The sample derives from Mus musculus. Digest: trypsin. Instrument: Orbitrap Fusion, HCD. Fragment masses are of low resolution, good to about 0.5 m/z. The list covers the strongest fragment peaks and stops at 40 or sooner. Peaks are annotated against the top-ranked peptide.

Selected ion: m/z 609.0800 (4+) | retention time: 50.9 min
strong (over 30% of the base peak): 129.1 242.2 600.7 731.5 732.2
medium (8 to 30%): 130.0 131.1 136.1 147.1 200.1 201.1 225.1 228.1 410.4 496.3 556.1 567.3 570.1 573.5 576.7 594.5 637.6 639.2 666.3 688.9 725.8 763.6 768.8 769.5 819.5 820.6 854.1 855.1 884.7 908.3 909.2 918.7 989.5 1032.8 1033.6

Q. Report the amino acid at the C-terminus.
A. Lysine [K].

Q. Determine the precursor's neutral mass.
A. 2432.291 Da, which is the difference m/z − 1.00728 multiplied by 4.

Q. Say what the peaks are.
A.
147.1	y1+
496.3	y4+
567.3	y5+
666.3	y6+
768.8	y13++
854.1	y15++
918.7	y16++
1032.8	y18++
688.9	y18+++
731.5	y19+++
242.2	b2+
820.6	b14++
884.7	b15++
129.1	y1-H2O+
225.1	b2-NH3+
136.1	Y immonium

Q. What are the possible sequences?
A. LQKDLEGLSQRLEEKVAAYDK
Certainty: high

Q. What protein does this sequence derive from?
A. Myosin-9 (Myh9, Q8VDD5), residues 1390 to 1410.